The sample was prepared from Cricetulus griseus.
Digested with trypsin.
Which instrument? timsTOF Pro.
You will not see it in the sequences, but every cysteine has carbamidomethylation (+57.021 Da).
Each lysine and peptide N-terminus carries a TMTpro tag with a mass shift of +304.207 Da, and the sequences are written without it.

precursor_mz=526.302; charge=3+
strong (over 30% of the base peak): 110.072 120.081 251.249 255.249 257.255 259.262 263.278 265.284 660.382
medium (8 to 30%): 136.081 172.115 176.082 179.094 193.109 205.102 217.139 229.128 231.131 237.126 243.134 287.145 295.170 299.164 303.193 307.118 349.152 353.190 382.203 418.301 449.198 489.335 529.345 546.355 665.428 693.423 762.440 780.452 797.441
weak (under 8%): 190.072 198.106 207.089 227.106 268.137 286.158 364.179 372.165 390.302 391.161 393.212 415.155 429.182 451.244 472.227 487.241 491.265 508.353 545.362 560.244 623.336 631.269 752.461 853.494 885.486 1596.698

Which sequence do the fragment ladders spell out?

In neutral form, the 3+ precursor at m/z 526.302 has a mass of 1575.884 Da.

y ladder as read from the C-terminus, with water plus a proton (19.018) as the base:
y(n) 529.345: +510.327 = residues not identified by this step
y(n) 660.382: +131.037 = M
y(n) 797.441: +137.059 = H
Going from the last y ion to the whole peptide (MH+): 779.45 = residues not identified by this step

With a proton (1.007) as the starting point, the b ladder from the N-terminus reads:
b1 418.301: +417.294 = L/I with the terminal +304.21
b2 489.335: +71.034 = A
b3 546.355: +57.020 = G
b4 693.423: +147.068 = F
b5 780.452: +87.029 = S

Putting the steps together: LAGFSHM[510.327 Da]. This is not a full sequence. I and L are not distinguished.

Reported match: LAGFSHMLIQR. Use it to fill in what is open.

510.327 = LIQR (calculated 510.328)
The peptide's calculated mass is 1575.888 Da.

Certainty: 99%
Fragment matches: 110.072: imm H, 120.081: imm F, 372.165: internal-FSH, 390.302: a_1, 418.301: b_1, 489.335: b_2, 529.345: y_4, 546.355: b_3, 660.382: y_5, 665.428: a_4, 693.423: b_4, 752.461: a_5, 762.440: b_5-H2O, 780.452: b_5, 797.441: y_6